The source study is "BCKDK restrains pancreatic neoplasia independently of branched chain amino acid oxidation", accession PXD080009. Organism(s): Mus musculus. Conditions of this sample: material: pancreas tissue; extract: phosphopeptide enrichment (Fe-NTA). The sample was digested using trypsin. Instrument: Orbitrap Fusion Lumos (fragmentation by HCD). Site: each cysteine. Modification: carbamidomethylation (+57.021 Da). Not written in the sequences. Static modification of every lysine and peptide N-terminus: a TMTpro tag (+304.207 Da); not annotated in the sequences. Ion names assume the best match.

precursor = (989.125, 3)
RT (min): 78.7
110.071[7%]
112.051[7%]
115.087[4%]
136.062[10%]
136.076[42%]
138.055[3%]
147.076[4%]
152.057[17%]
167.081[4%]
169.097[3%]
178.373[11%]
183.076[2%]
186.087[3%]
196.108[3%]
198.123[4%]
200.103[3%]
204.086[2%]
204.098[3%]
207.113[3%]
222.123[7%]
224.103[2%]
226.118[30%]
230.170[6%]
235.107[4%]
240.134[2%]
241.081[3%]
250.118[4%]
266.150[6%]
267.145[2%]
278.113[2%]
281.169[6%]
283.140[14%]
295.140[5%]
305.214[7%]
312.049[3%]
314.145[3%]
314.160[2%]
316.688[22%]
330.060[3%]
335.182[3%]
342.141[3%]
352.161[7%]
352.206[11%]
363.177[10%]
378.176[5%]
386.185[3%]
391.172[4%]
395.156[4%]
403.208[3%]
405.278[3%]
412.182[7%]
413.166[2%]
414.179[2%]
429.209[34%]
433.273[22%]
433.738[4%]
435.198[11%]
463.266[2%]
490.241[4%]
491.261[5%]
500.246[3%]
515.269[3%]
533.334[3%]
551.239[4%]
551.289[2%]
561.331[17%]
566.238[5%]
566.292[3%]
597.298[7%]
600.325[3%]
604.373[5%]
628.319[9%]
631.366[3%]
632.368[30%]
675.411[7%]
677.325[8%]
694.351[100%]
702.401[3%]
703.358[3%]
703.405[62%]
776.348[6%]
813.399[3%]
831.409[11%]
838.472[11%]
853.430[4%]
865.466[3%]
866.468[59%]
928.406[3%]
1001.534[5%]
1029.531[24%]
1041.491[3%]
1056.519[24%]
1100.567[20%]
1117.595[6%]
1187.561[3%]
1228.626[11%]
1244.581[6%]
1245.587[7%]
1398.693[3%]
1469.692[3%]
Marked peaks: 147.076 -> y1, 204.098 -> y2, 429.209 -> y4, 500.246 -> y5, 597.298 -> y6, 694.351 -> y7, 831.409 -> y8, 1056.519 -> y10, 1187.561 -> y11, 1244.581 -> y12, 1469.692 -> y14, 433.273 -> b1, 561.331 -> b2, 632.368 -> b3, 703.405 -> b4, 866.468 -> b5, 1029.531 -> b6, 1100.567 -> b7, 1228.626 -> b8, 186.087 -> y2-H2O, 314.145 -> y3-H2O, 412.182 -> y4-NH3, 677.325 -> y7-NH3, 1398.693 -> b10-H3PO4, 405.278 -> a1, 533.334 -> a2, 604.373 -> a3, 675.411 -> a4, 838.472 -> a5, 1001.534 -> a6, 169.097 -> internal PA, 198.123 -> internal PQ-CO, 200.103 -> internal QA, 207.113 -> internal AY-CO, 226.118 -> internal PQ, 235.107 -> internal AY, 266.150 -> internal PPA, 283.140 -> internal PQG, 363.177 -> internal PQH, 403.208 -> internal HPPA, 414.179 -> internal PQGM, 491.261 -> internal PPAPQ, 628.319 -> internal PQHPPA, 110.071 -> immonium H, 136.076 -> immonium Y, 305.214 -> tag ion, 1245.587 -> y12 13C
Assignment: QQAAYYAQTS(+79.97)PQGMPQHPPAPQGQ
Estimated probability: 0.85
Alternatives: QQAAYYAQT(+79.97)SPQGMPQHPPAPQGQ [0.10]
Modified residues: phosphorylation on S10
Formula: C120[13C]7H191N34[15N]2O42PS
Matched intensity: 72%
Backbone bonds with an ion: 19 of 23
Protein match: Far upstream element-binding protein 1 (Fubp1, A0A0G2JGW9)
Location: 620-643
Species: Mus musculus
Observed mass: 2964.353 Da
Order not fixed by the main ion series: T9-S10, P11-Q12, P15-Q16, P21-Q22